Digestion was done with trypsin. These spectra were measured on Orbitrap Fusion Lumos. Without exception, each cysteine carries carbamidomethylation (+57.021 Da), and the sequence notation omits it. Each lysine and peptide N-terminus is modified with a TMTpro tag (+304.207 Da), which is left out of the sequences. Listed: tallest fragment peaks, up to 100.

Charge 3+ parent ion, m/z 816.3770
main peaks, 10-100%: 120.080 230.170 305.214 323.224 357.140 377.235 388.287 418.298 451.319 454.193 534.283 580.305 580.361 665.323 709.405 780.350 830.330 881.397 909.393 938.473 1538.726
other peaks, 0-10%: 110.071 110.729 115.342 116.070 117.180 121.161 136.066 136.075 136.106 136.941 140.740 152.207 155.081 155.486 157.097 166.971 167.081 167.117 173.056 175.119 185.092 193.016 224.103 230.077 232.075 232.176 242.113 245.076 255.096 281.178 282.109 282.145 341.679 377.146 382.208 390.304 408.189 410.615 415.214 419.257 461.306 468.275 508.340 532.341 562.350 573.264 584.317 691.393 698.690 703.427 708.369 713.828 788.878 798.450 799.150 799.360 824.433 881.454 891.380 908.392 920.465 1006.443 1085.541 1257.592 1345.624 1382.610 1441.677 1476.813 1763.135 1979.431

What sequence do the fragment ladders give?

The neutral mass calculated from the precursor m/z 816.3770 and charge 3+ is 2446.109 Da.

y series | from C-terminus | start H2O + H+ (19.018):
y1 451.319: +432.301 = K(+304.21)
y2 580.361: +129.042 = E
y3 709.405: +129.044 = E
y4 824.433: +115.028 = D
y5 881.454: +57.021 = G
y6 938.473: +57.019 = G
y7 1085.541: +147.068 = F
y9 1257.592: +172.051 = a gap that could be D + G
y11 1441.677: +184.085 = a gap that could be P + S
y12 1538.726: +97.049 = P
MH+ - last y ion: 908.39 = a stretch of undetermined residues

Take a proton (1.007) as the start and read the b series from the N-terminus:
b1 419.257: +418.250 = N with the terminal +304.21
b2 534.283: +115.026 = D
b3 665.323: +131.040 = M
b4 780.350: +115.027 = D
b5 909.393: +129.043 = E
b6 1006.443: +97.050 = P

Sequence with mass gaps: NDMDEP<gap 184.085><gap 172.051>FGGDEEK.

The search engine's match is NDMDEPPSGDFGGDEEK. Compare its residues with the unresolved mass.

184.085: PS, 184.085 by calculation
172.051: GD, 172.048 by calculation
The peptide's calculated mass is 2446.109 Da.

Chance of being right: 99%
Ion assignments: [(780.350, "b4"), (909.393, "b5"), (451.319, "y1"), (534.283, "b2"), (881.397, "a5"), (454.193, "internal PPSGD"), (305.214, "cleaved tag"), (580.361, "y2"), (938.473, "y6"), (357.140, "internal PSGD"), (709.405, "y3"), (665.323, "b3"), (120.080, "immonium F"), (1538.726, "y12"), (562.350, "y2-18"), (245.076, "internal DE"), (419.257, "b1"), (824.433, "y4"), (881.454, "y5"), (691.393, "y3-18"), (1085.541, "y7"), (157.097, "internal PS-28"), (1006.443, "b6"), (891.380, "b5-18"), (282.145, "internal PPS"), (920.465, "y6-18"), (167.081, "internal PS-18"), (1441.677, "y11"), (242.113, "internal PSG"), (230.077, "internal GGD"), (1257.592, "y9"), (377.146, "internal GDFG"), (224.103, "internal PSG-18"), (185.092, "internal PS"), (173.056, "internal GD")]